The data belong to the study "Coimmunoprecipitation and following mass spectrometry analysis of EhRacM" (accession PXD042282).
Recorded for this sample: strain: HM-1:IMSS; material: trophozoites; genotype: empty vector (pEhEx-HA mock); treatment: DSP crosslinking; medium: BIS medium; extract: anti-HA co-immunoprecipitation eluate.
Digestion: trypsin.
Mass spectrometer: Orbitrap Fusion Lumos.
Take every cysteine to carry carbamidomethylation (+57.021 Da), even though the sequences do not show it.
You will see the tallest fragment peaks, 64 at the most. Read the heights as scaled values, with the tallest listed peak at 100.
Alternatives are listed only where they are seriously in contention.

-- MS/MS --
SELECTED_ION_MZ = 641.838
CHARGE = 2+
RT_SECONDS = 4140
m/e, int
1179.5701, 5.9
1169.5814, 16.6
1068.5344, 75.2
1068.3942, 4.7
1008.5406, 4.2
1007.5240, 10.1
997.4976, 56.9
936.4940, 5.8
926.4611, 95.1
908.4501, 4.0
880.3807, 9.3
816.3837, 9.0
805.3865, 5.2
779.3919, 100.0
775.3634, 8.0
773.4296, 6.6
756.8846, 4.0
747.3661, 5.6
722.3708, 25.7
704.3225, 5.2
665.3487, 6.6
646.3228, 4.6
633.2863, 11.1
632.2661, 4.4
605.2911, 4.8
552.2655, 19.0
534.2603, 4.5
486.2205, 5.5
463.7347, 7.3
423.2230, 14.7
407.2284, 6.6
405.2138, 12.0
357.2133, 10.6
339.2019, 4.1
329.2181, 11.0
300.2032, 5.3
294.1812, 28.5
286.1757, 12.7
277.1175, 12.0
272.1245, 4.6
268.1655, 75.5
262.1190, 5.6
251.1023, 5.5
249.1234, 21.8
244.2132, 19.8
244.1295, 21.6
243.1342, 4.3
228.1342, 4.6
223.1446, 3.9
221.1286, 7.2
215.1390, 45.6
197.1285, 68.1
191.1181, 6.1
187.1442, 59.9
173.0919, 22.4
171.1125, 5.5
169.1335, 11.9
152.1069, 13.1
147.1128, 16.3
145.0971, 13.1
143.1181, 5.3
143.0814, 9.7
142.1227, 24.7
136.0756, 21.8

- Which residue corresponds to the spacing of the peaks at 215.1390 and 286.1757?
  Spacing 71.0367 -> alanine (A), residue mass 71.0371.

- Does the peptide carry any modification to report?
  The answer is no.

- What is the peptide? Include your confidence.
  LTAAFGGLEEFK (very strong, 99%)

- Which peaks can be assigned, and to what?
  - y1, 147.1128
- y2, 294.1812
- y3, 423.2230
- y4, 552.2655
- y5, 665.3487
- y6, 722.3708
- y7, 779.3919
- y8, 926.4611
- y8^2, 463.7347
- y9, 997.4976
- y10, 1068.5344
- y11, 1169.5814
- b2, 215.1390
- b3, 286.1757
- b4, 357.2133
- y3-18, 405.2138
- y4-18, 534.2603
- y8-18, 908.4501
- b2-18, 197.1285
- b3-18, 268.1655
- b4-18, 339.2019
- a2, 187.1442
- a4, 329.2181
- internal AA, 143.0814
- internal GL-28, 143.1181
- internal TA-28, 145.0971
- internal GL, 171.1125
- internal TA, 173.0919
- internal GGL, 228.1342
- internal LE, 243.1342
- internal TAA, 244.1295
- internal EF-28, 249.1234
- internal FGG, 262.1190
- internal EF, 277.1175

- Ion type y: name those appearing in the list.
  y1, y2, y3, y4, y5, y6, y7, y8, y9, y10 and y11.

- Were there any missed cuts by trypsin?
  No, none.